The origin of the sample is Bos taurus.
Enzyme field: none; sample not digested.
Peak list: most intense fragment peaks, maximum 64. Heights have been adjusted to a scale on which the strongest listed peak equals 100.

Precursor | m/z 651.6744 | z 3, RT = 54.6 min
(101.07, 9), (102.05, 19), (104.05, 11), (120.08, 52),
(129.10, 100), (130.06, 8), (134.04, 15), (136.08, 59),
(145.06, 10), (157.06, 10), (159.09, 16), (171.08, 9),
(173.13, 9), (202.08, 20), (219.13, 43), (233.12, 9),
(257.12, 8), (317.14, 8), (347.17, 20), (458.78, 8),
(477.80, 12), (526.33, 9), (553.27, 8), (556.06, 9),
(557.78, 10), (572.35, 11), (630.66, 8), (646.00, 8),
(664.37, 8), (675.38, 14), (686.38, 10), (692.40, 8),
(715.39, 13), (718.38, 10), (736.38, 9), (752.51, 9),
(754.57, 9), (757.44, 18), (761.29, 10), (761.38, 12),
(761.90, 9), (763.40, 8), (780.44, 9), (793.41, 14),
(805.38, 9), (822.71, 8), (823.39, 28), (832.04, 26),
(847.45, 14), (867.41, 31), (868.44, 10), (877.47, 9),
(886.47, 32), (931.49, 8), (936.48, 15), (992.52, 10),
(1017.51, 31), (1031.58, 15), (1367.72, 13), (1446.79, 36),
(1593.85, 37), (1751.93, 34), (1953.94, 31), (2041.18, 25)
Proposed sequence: NSGTFNTTVDIKLKQWT
Probability correct: 90%
Chemical formula: C87H137N23O28; Precursor error: +0.5 ppm; Matched intensity: 26%; Backbone bonds with an ion: 6 of 16; Protein's organism: Bos taurus; Neutral mass: 1952.001 Da; Stretches of unproven order: N1-S2, G3-T4, N6-V9, I11-K12, L13-T17
Peaks accounted for:
101.07	imm. Q
102.05	y1-H2O
120.08	imm. F
159.09	imm. W
202.08	b2
317.14	int. NTT
458.78	y7^2
646.00	precursor-NH3^3
675.38	y5
715.39	y12-NH3^2
1031.58	y8
1446.79	y12
1593.85	y13
1751.93	y15